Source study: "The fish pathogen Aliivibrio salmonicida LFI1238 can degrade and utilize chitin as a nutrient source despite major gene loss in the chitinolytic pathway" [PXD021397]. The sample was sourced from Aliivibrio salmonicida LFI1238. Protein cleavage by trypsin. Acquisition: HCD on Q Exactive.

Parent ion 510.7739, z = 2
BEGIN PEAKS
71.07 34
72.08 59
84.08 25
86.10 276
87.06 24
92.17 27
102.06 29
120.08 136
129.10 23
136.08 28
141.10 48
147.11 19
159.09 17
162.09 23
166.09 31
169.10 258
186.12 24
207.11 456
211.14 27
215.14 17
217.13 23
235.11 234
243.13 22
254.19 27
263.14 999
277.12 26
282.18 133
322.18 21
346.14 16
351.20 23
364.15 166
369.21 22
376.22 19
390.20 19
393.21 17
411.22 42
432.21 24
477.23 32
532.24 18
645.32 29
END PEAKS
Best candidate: SFELPALPF (firm)
Molecular formula: C51H73N9O13; Error: +0.5 ppm; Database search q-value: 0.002; Taxon: Aliivibrio salmonicida; Observed mass: 1019.533 Da; Cleavage: one end was not made by the enzyme; Order not shown by the fragments: S1-F2, P5-A6
Peak assignments:
L/I immonium 86.10
E immonium 102.06
F immonium 120.08
int PA-CO 141.10
y1+ 166.09
int PA 169.10
a2+ 207.11
int LP 211.14
int EL-CO 215.14
b2+ 235.11
int EL 243.13
y2+ 263.14
int FE 277.12
int LPA 282.18
b3-H2O+ 346.14
b3+ 364.15
y3+ 376.22
int FEL 390.20
int ELPA 411.22
b4+ 477.23
b6+ 645.32